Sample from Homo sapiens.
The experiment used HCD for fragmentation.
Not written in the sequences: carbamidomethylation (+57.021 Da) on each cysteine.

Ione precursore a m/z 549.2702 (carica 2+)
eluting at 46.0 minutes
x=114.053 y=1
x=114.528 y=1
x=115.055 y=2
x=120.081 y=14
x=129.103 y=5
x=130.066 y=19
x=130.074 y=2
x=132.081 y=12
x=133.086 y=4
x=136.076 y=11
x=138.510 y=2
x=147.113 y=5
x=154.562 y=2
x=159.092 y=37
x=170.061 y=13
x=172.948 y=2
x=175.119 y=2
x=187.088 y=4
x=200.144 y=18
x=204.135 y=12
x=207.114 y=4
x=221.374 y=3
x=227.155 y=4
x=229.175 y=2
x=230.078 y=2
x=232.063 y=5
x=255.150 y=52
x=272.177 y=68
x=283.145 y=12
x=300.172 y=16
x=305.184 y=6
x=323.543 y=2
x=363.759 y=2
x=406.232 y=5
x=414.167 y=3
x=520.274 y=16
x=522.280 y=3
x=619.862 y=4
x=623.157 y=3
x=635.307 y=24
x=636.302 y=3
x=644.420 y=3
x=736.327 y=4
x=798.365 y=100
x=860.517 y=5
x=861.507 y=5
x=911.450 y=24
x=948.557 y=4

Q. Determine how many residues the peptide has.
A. It has 9 residues.

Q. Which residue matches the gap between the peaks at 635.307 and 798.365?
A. Observed 163.058, residue mass 163.063, matched to tyrosine (Y).

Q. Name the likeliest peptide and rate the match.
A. WLYDNTTGK, 99%

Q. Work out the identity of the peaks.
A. 129.103 is y1-H2O; 136.076 is Imm-Y; 147.113 is y1; 159.092 is Imm-W; 204.135 is y2; 230.078 is int(DN); 272.177 is a2; 300.172 is b2; 305.184 is y3; 406.232 is y4; 520.274 is y5; 635.307 is y6; 798.365 is y7; 911.450 is y8

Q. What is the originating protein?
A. Protein-glutamine gamma-glutamyltransferase E (TGM3, Q08188), residues 400 to 408.

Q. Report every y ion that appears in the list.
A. y1, y2, y3, y4, y5, y6, y7 and y8.